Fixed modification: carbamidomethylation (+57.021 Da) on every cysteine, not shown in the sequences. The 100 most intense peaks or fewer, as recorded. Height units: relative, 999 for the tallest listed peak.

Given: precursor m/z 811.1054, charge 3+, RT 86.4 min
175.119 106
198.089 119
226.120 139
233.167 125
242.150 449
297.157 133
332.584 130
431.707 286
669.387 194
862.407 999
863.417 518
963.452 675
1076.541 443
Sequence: IQGSGILQLFANLLTPQASCTAK
Probability: 0.60
Precursor neutral mass: 2430.294 Da
Annotation:
226.120  internal PQ
242.150  b2
297.157  internal PQA
431.707  y8(2+)
669.387  b7
862.407  y8
863.417  y8 iso1
963.452  y9
1076.541  y10

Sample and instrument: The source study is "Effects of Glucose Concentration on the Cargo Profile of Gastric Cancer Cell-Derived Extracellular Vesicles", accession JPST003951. Sample: Mus musculus. Proteins were cut into peptides with trypsin. Data acquired on Q Exactive.